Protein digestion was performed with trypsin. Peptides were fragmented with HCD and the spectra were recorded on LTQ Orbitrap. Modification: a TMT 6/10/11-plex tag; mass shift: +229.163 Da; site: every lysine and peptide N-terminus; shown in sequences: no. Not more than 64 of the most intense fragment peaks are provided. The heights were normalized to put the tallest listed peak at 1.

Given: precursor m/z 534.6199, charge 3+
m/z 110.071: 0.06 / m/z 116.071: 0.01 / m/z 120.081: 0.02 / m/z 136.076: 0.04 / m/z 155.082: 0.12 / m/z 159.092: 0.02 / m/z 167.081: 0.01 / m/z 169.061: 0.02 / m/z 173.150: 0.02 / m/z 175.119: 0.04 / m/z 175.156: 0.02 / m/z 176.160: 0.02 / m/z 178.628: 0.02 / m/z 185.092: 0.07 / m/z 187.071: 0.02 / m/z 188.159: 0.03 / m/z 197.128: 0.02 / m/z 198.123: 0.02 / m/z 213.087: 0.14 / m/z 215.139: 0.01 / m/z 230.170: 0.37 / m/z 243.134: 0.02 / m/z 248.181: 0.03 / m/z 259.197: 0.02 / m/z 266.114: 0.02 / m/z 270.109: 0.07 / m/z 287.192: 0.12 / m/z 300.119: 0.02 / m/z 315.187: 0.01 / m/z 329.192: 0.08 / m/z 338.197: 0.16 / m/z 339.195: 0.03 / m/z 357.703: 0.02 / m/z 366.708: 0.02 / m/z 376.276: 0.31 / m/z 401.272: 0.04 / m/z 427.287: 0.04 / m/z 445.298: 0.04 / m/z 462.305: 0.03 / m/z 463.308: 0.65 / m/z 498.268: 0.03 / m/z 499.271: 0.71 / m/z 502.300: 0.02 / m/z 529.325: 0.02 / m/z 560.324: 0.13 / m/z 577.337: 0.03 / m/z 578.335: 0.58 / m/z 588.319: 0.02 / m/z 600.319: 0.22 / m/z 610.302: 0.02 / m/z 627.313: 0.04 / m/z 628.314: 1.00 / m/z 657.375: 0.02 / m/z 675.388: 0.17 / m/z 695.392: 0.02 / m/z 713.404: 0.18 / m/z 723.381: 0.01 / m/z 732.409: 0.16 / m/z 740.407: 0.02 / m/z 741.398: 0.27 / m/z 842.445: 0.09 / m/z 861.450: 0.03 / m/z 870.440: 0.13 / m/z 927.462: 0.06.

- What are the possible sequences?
  GPDELEGPDSK
Confidence: 99%

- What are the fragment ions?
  [(628.314, "b(4)"), (499.271, "b(3)"), (463.308, "y(2)"), (578.335, "y(3)"), (230.170, "cleaved tag"), (376.276, "y(1)"), (741.398, "b(5)"), (600.319, "a(4)"), (713.404, "a(5)"), (675.388, "y(4)"), (732.409, "y(5)"), (338.197, "y(4)^2"), (213.087, "internal PD"), (560.324, "y(3)-18"), (870.440, "b(6)"), (155.082, "internal GP"), (287.192, "b(1)"), (842.445, "a(6)"), (329.192, "y(4)-18^2"), (270.109, "internal GPD"), (185.092, "internal PD-28"), (927.462, "b(7)"), (445.298, "y(2)-18"), (861.450, "y(6)"), (243.134, "internal EL"), (300.119, "internal PDS"), (610.302, "b(4)-18"), (357.703, "y(5)-18^2"), (259.197, "a(1)"), (187.071, "internal EG"), (366.708, "y(5)^2"), (657.375, "y(4)-18"), (169.061, "internal EG-18"), (723.381, "b(5)-18"), (215.139, "internal EL-28")]

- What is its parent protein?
  Protein PRRC2A (PRRC2A, P48634), residues 214 to 224.

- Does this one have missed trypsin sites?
  Zero.

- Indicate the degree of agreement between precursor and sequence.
  Taking 534.6189 as the calculated m/z, the error equals +1.8 ppm.